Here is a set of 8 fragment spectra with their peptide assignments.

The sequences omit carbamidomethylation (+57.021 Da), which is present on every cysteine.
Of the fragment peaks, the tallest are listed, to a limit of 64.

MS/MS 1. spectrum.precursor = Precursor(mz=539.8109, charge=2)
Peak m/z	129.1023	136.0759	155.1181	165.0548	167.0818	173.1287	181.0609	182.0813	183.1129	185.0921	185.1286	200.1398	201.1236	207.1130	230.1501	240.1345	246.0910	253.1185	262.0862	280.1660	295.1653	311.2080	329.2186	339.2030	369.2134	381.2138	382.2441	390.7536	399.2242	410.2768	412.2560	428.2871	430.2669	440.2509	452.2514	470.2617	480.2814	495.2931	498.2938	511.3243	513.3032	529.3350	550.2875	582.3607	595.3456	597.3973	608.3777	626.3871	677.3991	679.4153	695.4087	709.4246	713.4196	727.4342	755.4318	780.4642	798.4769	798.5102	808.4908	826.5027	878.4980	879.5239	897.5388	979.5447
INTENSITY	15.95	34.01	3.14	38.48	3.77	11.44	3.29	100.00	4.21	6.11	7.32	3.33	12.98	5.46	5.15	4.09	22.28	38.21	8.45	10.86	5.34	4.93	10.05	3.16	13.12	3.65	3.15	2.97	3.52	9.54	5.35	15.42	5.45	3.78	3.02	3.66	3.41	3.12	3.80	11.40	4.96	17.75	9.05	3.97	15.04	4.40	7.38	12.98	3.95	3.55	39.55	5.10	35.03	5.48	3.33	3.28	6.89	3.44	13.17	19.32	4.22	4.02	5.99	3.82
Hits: {"VTKVTPSLAY": "99%"}
Formula: C50H83N11O15 | Calculated mass: 1077.6070 Da | Precursor mass error: +0.2 ppm | Intensity explained: 68% | Bond coverage: 9 of 9 | Protein: Probable RNA 3'-terminal phosphate cyclase-like protein (ZK1127.5, Q23400)
Assignments: {"immonium Y": 136.0759, "PS-H2O internal": 167.0818, "a2": 173.1287, "y1": 182.0813, "b2-H2O": 183.1129, "PS internal": 185.0921, "LA internal": 185.1286, "b2": 201.1236, "TK internal": 230.1501, "y2": 253.1185, "b3-H2O": 311.2080, "b3": 329.2186, "PSLA internal": 369.2134, "TPSL internal": 399.2242, "b4-H2O": 410.2768, "b4": 428.2871, "TKVT internal": 430.2669, "b5-H2O": 511.3243, "b5": 529.3350, "y5": 550.2875, "b6-H2O": 608.3777, "b6": 626.3871, "b7-H2O": 695.4087, "b7": 713.4196, "a8": 798.5102, "b8-H2O": 808.4908, "b8": 826.5027, "y8": 878.4980, "b9-H2O": 879.5239, "b9": 897.5388, "y9": 979.5447}

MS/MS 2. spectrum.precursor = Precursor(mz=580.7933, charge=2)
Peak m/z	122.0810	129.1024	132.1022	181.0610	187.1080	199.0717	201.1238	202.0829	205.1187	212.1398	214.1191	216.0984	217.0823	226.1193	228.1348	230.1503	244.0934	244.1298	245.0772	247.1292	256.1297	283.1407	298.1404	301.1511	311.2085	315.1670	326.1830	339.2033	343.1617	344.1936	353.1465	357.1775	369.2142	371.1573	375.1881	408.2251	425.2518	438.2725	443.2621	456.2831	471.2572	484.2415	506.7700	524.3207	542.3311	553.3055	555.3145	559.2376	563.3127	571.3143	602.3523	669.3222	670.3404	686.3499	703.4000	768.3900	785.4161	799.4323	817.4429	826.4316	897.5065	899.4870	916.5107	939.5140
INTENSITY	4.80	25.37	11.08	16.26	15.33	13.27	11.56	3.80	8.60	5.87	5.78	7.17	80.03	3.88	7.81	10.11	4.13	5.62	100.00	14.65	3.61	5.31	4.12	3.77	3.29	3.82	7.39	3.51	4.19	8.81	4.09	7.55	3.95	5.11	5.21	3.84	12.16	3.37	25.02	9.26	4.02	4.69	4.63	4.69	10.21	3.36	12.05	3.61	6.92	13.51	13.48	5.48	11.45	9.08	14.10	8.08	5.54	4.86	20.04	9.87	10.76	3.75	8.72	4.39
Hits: {"DEVNTKVQDL": "99%"}
Formula: C48H81N13O20 | Calculated mass: 1159.5721 Da | Precursor mass error: -0.0 ppm | Intensity explained: 58% | Bond coverage: 7 of 9 | Protein: Glucosidase 2 subunit beta (CELE_ZK1307.8, G5EC87)
Assignments: {"y1": 132.1022, "TK-H2O internal": 212.1398, "VN internal": 214.1191, "NT internal": 216.0984, "a2": 217.0823, "VQ internal": 228.1348, "TK internal": 230.1503, "QD internal": 244.0934, "b2": 245.0772, "y2": 247.1292, "VNT internal": 315.1670, "NTK-H2O internal": 326.1830, "EVN internal": 343.1617, "NTK internal": 344.1936, "y3-H2O": 357.1775, "y3": 375.1881, "VNTK internal": 443.2621, "KVQD internal": 471.2572, "b5": 559.2376, "y5": 602.3523, "b6-H2O": 669.3222, "y6": 703.4000, "b7-H2O": 768.3900, "y7-H2O": 799.4323, "y7": 817.4429, "y8-NH3": 899.4870, "y8": 916.5107}

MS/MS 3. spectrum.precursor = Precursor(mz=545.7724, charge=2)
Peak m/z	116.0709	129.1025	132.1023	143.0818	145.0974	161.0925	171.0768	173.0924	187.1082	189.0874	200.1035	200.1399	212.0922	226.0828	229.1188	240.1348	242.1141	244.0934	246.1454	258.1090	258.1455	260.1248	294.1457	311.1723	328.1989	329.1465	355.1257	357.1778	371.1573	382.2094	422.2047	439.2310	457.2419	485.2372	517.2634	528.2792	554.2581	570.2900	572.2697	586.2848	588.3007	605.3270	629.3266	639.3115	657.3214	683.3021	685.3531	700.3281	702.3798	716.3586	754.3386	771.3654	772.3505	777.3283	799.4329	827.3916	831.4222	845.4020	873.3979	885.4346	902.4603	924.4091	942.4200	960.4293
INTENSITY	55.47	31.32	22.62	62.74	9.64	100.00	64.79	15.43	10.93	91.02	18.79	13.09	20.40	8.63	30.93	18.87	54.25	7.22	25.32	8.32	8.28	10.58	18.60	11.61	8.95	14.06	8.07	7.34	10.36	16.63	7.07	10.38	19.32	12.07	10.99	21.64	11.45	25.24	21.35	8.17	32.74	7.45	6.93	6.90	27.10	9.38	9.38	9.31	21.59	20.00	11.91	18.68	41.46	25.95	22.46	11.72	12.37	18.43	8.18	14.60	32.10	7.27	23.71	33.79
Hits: {"STAEKAQENL": "99%"}
Formula: C44H75N13O19 | Calculated mass: 1089.5302 Da | Precursor mass error: +0.0 ppm | Intensity explained: 60% | Bond coverage: 8 of 9 | Protein: Nop domain-containing protein (nol-58, O45012)
Assignments: {"y1": 132.1023, "TA-CO internal": 145.0974, "a2": 161.0925, "b2-H2O": 171.0768, "TA internal": 173.0924, "b2": 189.0874, "AQ internal": 200.1035, "KA internal": 200.1399, "EN-H2O internal": 226.0828, "y2-NH3": 229.1188, "EK-H2O internal": 240.1348, "b3-H2O": 242.1141, "EN internal": 244.0934, "y2": 246.1454, "QE internal": 258.1090, "EK internal": 258.1455, "b3": 260.1248, "KAQ internal": 328.1989, "AQE internal": 329.1465, "y3-H2O": 357.1778, "b4-H2O": 371.1573, "EKAQ internal": 457.2419, "y4-H2O": 485.2372, "b5": 517.2634, "b6-H2O": 570.2900, "b6": 588.3007, "y6-NH3": 685.3531, "y6": 702.3798, "b7": 716.3586, "b8-H2O": 827.3916, "y7": 831.4222, "b8": 845.4020, "y8-NH3": 885.4346, "y8": 902.4603, "b9-NH3": 942.4200}

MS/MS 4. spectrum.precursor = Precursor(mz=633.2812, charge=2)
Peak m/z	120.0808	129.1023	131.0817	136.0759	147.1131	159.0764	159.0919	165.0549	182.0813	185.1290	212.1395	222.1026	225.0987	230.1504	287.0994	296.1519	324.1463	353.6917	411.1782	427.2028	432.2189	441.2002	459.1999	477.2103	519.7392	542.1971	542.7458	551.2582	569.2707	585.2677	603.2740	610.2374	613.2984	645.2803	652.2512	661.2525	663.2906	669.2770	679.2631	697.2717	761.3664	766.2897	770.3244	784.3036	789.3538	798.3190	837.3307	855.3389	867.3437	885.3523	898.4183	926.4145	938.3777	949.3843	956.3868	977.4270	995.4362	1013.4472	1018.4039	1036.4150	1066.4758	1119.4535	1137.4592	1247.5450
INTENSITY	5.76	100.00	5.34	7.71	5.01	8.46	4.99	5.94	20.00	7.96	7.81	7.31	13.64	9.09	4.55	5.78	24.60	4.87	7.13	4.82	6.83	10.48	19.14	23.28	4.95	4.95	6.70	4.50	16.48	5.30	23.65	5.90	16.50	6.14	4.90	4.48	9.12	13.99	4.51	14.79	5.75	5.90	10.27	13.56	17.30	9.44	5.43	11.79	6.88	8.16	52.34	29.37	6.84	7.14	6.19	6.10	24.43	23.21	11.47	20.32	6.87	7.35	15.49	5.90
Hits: {"KTSGGGDWHSAY": "99%"}
Formula: C55H76N16O19 | Calculated mass: 1264.5473 Da | Precursor mass error: +0.5 ppm | Intensity explained: 47% | Bond coverage: 8 of 11 | Protein: Ubiquitin carboxyl-terminal hydrolase 14 (usp-14, Q17361)
Assignments: {"immonium Y": 136.0759, "immonium W": 159.0919, "y1": 182.0813, "b2-H2O": 212.1395, "b2": 230.1504, "GGGD internal": 287.0994, "WHS internal": 411.1782, "y4-H2O": 459.1999, "y4": 477.2103, "b11(2+)": 542.7458, "b7-H2O": 585.2677, "b7": 603.2740, "y5-H2O": 645.2803, "y5": 663.2906, "b8": 789.3538, "a9": 898.4183, "b9": 926.4145, "y9": 949.3843, "b10-H2O": 995.4362, "b10": 1013.4472, "y10-H2O": 1018.4039, "y10": 1036.4150, "b11-H2O": 1066.4758, "y11-H2O": 1119.4535, "y11": 1137.4592}

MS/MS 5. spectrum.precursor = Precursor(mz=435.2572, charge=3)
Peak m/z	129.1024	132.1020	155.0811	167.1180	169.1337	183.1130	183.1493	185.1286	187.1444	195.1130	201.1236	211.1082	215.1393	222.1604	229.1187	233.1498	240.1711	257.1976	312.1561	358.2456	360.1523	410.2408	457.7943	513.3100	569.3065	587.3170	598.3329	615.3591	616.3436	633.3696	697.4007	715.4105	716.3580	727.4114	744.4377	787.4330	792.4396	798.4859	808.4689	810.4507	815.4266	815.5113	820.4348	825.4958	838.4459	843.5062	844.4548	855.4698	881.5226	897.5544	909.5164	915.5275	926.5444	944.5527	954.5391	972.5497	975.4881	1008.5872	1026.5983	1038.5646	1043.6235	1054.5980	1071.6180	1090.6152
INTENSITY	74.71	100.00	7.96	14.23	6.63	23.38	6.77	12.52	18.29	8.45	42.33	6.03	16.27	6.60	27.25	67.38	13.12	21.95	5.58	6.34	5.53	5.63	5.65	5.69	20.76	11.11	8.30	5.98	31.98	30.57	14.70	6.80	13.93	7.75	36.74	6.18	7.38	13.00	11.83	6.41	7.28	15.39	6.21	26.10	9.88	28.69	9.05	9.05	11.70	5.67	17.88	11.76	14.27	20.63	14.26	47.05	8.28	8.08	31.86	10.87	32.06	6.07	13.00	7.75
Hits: {"KKTNGSKVEVTL": "99%"}
Formula: C56H102N16O19 | Calculated mass: 1302.7507 Da | Precursor mass error: -0.7 ppm | Intensity explained: 62% | Bond coverage: 8 of 11 | Protein: Probable aconitate hydratase, mitochondrial (aco-2, P34455)
Assignments: {"b2(2+)": 129.1024, "y1": 132.1020, "VT-H2O internal": 183.1130, "VT internal": 201.1236, "VE-H2O internal": 211.1082, "y2-H2O": 215.1393, "VE internal": 229.1187, "y2": 233.1498, "b2-NH3": 240.1711, "b2": 257.1976, "b3": 358.2456, "TNGS internal": 360.1523, "b6-H2O": 598.3329, "b6": 616.3436, "b7-NH3": 727.4114, "b7": 744.4377, "a8": 815.5113, "b8-H2O": 825.4958, "b8": 843.5062, "a9": 944.5527, "b9-H2O": 954.5391, "b9": 972.5497, "a10": 1043.6235, "b10-NH3": 1054.5980, "b10": 1071.6180}

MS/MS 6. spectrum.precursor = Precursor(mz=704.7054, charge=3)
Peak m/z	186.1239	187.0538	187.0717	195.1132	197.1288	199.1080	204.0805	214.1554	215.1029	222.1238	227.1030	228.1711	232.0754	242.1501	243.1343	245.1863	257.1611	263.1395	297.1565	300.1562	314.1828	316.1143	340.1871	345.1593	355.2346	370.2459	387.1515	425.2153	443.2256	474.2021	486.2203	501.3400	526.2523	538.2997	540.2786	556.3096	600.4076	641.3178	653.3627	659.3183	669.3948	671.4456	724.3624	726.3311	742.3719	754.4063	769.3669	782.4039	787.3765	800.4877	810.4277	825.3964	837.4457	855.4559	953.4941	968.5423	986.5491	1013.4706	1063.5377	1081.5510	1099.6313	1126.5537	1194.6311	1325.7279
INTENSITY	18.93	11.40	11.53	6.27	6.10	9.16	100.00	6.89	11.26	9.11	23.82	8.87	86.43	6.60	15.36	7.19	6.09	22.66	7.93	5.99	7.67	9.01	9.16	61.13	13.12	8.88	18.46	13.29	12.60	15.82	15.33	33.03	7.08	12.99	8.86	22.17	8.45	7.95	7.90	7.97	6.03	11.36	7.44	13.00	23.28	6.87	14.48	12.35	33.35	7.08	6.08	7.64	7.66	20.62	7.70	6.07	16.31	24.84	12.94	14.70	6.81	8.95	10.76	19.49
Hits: {"CALEGKQPEIGEEAVKQLL": "99%"}
Formula: C91H154N24O31S | Calculated mass: 2111.0933 Da | Precursor mass error: +0.5 ppm | Intensity explained: 68% | Bond coverage: 12 of 18
Assignments: {"GK internal": 186.1239, "EG internal": 187.0717, "PE-CO internal": 199.1080, "a2": 204.0805, "QL-CO internal": 214.1554, "PE internal": 227.1030, "VK internal": 228.1711, "b2": 232.0754, "QL internal": 242.1501, "LE internal": 243.1343, "y2": 245.1863, "KQ internal": 257.1611, "LEG internal": 300.1562, "GKQ internal": 314.1828, "GEE internal": 316.1143, "PEI internal": 340.1871, "b3": 345.1593, "y3-H2O": 355.2346, "KQL internal": 370.2459, "GEEA internal": 387.1515, "EGKQ internal": 443.2256, "b4": 474.2021, "y4": 501.3400, "PEIGE internal": 526.2523, "y5": 600.4076, "b6": 659.3183, "y6": 671.4456, "b7-H2O": 769.3669, "b7": 787.3765, "y7": 800.4877, "y9-H2O": 968.5423, "y9": 986.5491, "b9": 1013.4706, "y10": 1099.6313, "b10": 1126.5537, "y12": 1325.7279}

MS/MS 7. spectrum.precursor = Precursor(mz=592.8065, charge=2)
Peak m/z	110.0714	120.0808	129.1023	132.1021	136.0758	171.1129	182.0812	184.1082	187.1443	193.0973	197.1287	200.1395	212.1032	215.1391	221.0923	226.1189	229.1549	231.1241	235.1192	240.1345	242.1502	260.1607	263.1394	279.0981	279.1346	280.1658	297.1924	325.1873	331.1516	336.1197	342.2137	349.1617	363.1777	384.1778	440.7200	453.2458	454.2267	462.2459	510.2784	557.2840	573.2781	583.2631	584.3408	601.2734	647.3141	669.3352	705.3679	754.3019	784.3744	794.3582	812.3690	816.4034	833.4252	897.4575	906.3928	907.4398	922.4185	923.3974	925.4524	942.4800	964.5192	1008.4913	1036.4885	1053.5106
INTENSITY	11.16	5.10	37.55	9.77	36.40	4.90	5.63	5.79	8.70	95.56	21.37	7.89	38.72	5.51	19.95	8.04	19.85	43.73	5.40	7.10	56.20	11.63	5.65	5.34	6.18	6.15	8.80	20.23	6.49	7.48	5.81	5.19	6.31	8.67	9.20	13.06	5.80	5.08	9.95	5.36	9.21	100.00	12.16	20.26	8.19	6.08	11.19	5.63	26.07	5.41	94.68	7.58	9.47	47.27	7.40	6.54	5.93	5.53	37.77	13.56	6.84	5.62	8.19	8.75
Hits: {"GYDKHPNIQI": "99%"}
Formula: C53H81N15O16 | Calculated mass: 1183.5986 Da | Precursor mass error: -0.1 ppm | Intensity explained: 68% | Bond coverage: 6 of 9 | Protein: Cytochrome c oxidase subunit 5A, mitochondrial (cox-5A, P55954)
Assignments: {"immonium H": 110.0714, "y1": 132.1021, "immonium Y": 136.0758, "PN-CO internal": 184.1082, "a2": 193.0973, "PN internal": 212.1032, "b2": 221.0923, "HP internal": 235.1192, "y2-H2O": 242.1502, "y2": 260.1607, "YD internal": 279.0981, "PNI internal": 325.1873, "b3": 336.1197, "HPN internal": 349.1617, "PNIQ internal": 453.2458, "b8-H2O(2+)": 454.2267, "HPNI internal": 462.2459, "a5": 573.2781, "b5-H2O": 583.2631, "y5": 584.3408, "b5": 601.2734, "a7": 784.3744, "b7-H2O": 794.3582, "b7": 812.3690, "a8": 897.4575, "b8-H2O": 907.4398, "b8": 925.4524, "y8": 964.5192, "b9-NH3": 1036.4885, "b9": 1053.5106}

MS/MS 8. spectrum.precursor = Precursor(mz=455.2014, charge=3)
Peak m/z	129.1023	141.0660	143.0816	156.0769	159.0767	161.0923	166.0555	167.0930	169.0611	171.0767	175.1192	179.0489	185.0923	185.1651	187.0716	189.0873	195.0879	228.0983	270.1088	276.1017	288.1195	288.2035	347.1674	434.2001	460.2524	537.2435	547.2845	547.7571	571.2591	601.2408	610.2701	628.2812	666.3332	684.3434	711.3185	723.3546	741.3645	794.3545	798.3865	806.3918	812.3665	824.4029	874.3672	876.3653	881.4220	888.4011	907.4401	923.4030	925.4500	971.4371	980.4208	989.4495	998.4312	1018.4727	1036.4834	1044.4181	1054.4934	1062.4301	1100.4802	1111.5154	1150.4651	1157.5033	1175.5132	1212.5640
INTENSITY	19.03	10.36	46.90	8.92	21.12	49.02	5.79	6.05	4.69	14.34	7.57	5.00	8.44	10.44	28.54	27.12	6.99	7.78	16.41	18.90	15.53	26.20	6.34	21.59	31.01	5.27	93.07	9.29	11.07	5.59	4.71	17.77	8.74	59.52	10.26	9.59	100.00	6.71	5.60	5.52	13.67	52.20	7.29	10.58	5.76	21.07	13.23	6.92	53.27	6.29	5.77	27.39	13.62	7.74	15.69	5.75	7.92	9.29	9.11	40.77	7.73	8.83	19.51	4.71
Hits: {"STGETM[Oxidation]GHSGDRL": "99%"}
Formula: C52H86N18O23S | Calculated mass: 1362.5834 Da | Precursor mass error: -0.7 ppm | Intensity explained: 68% | Bond coverage: 8 of 12 | Protein: Probable 3-ketoacyl-CoA thiolase (hadb-1, P34255)
Assignments: {"TG-H2O internal": 141.0660, "TG internal": 159.0767, "a2": 161.0923, "GH-CO internal": 167.0930, "GE-H2O internal": 169.0611, "b2-H2O": 171.0767, "GE internal": 187.0716, "b2": 189.0873, "GH internal": 195.0879, "b3-H2O": 228.0983, "TGE-H2O internal": 270.1088, "TGE internal": 288.1195, "y2": 288.2035, "y4": 460.2524, "y5": 547.2845, "y6-H2O": 666.3332, "y6": 684.3434, "y7-H2O": 723.3546, "y7": 741.3645, "y8-CH4SO": 824.4029, "y8": 888.4011, "y9-CH4SO": 925.4500, "y9-H2O": 971.4371, "y9": 989.4495, "y10-CH4SO": 1054.4934, "y10-H2O": 1100.4802, "y11-CH4SO": 1111.5154, "y11-H2O": 1157.5033, "y11": 1175.5132, "y12-CH4SO": 1212.5640}

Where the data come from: Sample: Caenorhabditis elegans. Meiotic nuclei isolated from young adults; anti-HA immunoprecipitation of SYP-4::HA, SDS-PAGE, in-gel trypsin or chymotrypsin digestion; nanoLC C18 (HSS T3) coupled to Orbitrap Fusion Lumos, positive mode, data-dependent MS/MS; Mascot search with phospho (STY). Protein cleavage by chymotrypsin.